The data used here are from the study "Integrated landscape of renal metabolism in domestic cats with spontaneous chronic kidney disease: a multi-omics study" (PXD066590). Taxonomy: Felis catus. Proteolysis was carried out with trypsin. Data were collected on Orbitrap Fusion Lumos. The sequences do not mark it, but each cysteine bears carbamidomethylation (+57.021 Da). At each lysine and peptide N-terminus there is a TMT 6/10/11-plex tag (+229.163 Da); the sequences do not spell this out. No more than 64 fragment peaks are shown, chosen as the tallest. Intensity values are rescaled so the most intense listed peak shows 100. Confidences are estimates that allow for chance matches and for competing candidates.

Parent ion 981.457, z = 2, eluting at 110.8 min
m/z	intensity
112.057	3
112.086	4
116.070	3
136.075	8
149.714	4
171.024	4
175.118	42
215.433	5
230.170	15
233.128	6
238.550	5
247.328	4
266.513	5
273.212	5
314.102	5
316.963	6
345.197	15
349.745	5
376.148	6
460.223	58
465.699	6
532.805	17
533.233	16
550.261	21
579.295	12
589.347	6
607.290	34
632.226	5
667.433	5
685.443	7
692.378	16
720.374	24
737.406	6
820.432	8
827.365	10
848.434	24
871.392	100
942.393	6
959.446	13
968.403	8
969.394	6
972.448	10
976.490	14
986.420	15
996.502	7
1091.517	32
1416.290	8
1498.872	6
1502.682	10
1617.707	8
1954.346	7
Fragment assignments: 112.086 imm R-NH3, 136.075 imm Y, 175.118 y1, 230.170 intact tag, 345.197 b1, 376.148 internal PYD, 460.223 b2, 533.233 y4-NH3, 550.261 y4, 579.295 a3, 607.290 b3, 692.378 a4, 720.374 b4, 820.432 a5, 848.434 b5, 871.392 y7, 968.403 y8-H2O, 969.394 y8-NH3, 972.448 prec-H2O²⁺, 976.490 b6, 986.420 y8, 1091.517 b7, 1502.682 y12, 1617.707 y13
Interpretation: DDFLQQN[Deamidated]GYTPYDR
P(correct): 0.99
Modifications: deamidation on N7
Formula: C84[13C]4H125N20[15N]O30
Calculated mass: 1960.9006 Da
Intensity explained: 75%
Backbone bonds with an ion: 9 of 13
Precursor neutral mass: 1960.899 Da